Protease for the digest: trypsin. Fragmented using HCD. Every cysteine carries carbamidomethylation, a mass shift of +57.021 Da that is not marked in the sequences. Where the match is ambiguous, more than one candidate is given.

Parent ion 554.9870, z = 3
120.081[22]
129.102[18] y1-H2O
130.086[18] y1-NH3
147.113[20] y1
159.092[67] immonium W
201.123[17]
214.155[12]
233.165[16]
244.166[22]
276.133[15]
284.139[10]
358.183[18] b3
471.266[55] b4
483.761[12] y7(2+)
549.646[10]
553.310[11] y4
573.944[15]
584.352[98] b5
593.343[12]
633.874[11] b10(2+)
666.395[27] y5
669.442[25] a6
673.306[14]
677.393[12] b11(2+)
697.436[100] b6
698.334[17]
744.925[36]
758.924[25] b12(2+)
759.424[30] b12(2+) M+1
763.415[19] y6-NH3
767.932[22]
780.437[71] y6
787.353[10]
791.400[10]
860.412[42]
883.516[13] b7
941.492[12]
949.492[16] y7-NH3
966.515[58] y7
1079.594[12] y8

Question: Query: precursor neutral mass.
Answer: M = (m/z − 1.00728) × 3 = 1661.939 Da.

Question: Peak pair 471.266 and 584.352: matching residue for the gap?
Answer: That is a gap of 113.086, so it matches leucine or isoleucine (L/I) (residue mass 113.084).

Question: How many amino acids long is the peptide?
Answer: It contains 13 residues.

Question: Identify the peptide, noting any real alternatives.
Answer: {"(+43.01)-GTRIIIWNLRSYK": "very high"}

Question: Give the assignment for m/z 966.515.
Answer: What appears at m/z 966.515 is y7, namely the last 7 residues (WNLRSYK), charge 1+.

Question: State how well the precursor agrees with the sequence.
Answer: Error in ppm: +1.6 (calculated m/z 554.9861).